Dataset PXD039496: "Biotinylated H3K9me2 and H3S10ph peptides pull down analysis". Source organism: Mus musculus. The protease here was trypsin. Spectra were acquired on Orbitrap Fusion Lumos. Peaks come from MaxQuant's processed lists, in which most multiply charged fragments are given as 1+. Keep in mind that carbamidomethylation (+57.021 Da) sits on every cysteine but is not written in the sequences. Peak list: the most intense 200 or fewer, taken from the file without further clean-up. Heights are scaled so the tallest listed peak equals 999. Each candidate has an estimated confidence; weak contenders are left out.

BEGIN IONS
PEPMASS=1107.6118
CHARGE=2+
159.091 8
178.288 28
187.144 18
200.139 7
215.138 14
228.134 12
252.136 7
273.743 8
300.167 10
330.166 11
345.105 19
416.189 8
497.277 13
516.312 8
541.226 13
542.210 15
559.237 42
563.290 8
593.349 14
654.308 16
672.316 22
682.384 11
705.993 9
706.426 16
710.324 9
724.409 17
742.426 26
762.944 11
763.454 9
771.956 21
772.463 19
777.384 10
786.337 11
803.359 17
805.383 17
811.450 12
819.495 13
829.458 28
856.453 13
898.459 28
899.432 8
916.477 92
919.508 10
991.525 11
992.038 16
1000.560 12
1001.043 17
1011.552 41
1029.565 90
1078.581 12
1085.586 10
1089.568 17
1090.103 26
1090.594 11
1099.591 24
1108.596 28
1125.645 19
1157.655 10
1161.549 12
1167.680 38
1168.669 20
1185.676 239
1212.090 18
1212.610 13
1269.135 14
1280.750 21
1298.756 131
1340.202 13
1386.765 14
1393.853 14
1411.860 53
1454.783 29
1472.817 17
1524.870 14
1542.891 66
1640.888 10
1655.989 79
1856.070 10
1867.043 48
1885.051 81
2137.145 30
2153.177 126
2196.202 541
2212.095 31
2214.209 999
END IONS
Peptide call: TLDNDIMLIKLSSPVTLNAR
Posterior probability: 90%
Lower-ranked matches: -
Formula: C96H168N26O31S
Monoisotopic mass: 2213.2090 Da
Explained intensity: 59%
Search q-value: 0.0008
Observed mass: 2213.209 Da
Order taken from the database: T1-L2, N4-D5, K10-V15, T16-R20
Fragment matches:
187.144: a(2)
215.138: b(2)
330.166: b(3)
345.105: int DND
541.226: b(5)-H2O
542.210: b(5)-NH3
559.237: b(5)
593.349: y(11)²⁺
654.308: b(6)-H2O
672.316: b(6)
706.426: y(13)²⁺
762.944: y(14)-H2O²⁺
771.956: y(14)²⁺
772.463: y(14)²⁺ 13C
786.337: b(7)-NH3
803.359: b(7)
819.495: y(15)-H2O²⁺
899.432: b(8)-NH3
919.508: b(17)-NH3²⁺
991.525: y(18)-H2O²⁺
992.038: y(18)-NH3²⁺
1000.560: y(18)²⁺
1011.552: b(19)-H2O²⁺
1167.680: y(11)-H2O
1185.676: y(11)
1280.750: y(12)-H2O
1298.756: y(12)
1393.853: y(13)-H2O
1411.860: y(13)
1524.870: y(14)-H2O
1542.891: y(14)
1640.888: b(15)
1655.989: y(15)
1867.043: y(17)-H2O
1885.051: y(17)
2214.209: precursor